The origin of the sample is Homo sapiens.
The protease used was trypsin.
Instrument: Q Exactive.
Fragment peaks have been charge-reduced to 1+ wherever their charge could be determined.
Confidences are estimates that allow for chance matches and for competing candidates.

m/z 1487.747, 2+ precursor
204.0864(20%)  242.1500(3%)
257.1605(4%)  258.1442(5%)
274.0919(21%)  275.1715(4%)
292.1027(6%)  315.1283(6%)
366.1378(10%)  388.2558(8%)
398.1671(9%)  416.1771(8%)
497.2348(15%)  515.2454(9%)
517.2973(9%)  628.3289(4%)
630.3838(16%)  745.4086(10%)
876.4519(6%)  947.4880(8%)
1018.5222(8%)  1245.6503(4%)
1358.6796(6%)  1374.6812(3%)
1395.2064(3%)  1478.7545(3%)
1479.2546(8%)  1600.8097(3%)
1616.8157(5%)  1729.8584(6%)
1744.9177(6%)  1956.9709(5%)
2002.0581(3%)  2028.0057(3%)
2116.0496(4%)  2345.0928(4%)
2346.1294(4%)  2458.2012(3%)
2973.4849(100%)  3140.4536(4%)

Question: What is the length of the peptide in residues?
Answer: It has 26 residues.

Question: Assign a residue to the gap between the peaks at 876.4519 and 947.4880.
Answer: Measured gap 71.0361 versus residue mass 71.0371: a match to alanine (A).

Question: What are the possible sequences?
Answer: {"ADQTVLTEDEKKELENLAAMDLELQK": "99%"}

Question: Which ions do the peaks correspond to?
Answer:
630.3838 y5+
497.2348 b5-H2O+
745.4086 y6+
517.2973 y4+
398.1671 b4-H2O+
515.2454 b5+
416.1771 b4+
388.2558 y3+
947.4880 y8+
1479.2546 precursor-NH3++
1018.5222 y9+
1358.6796 b12+
1729.8584 b15+
1744.9177 y15+
315.1283 b3+
876.4519 y7+
1616.8157 y14+
1956.9709 b17+
258.1442 y2-NH3+
628.3289 b6+
275.1715 y2+
1245.6503 y11+
257.1605 y2-H2O+
2345.0928 b21+
2002.0581 y17+
2028.0057 b18+
1374.6812 y12+
1600.8097 b14+
242.1500 int(LQ)
2458.2012 b22+
1478.7545 precursor-H2O++

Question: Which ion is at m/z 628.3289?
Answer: m/z 628.3289 is due to b6+, that is, the first 6 residues (ADQTVL), charge 1+.

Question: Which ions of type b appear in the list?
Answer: b3, b4, b5, b6, b12, b14, b15, b17, b18, b21 and b22.

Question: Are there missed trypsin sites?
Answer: Total missed: 2 (after K11 and K12).